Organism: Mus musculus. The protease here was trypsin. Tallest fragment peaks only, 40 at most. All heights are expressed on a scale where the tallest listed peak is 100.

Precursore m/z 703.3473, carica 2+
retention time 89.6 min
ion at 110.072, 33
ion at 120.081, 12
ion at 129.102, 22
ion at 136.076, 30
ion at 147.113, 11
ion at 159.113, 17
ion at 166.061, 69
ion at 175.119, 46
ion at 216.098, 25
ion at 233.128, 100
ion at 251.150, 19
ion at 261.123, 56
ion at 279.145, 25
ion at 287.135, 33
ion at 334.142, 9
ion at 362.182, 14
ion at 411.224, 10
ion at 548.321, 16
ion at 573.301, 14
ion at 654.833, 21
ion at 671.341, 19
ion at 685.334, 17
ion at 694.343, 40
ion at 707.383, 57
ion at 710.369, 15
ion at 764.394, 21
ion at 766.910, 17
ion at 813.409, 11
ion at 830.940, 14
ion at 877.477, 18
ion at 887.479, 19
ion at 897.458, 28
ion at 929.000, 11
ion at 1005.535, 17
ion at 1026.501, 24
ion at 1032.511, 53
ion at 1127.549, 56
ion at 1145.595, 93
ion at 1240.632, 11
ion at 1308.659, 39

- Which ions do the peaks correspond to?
  y1 +R	175.119
y7	897.458
y8 +E	1026.501
y9 +T	1127.549
y10 +L	1240.632
b1 +[Formyl]-H	166.061
b2 +L	279.145
b3-H2O	362.182
a2	251.150
parent-H2O^2+	694.343
Imm-H	110.072
Imm-F	120.081
Imm-Y	136.076

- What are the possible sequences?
  [Formyl]-HLTEGNQYLFR
Match confidence: 85%

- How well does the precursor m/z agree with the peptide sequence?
  Theoretical m/z = 703.3466, thus error = +1.0 ppm.

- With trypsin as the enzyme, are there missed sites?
  Count: 0.

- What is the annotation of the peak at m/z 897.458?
  Identity of m/z 897.458: y7 - the last 7 residues (GNQYLFR), charge 1+.

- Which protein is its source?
  Titin (Ttn, A2ASS6), residues 19161 to 19171.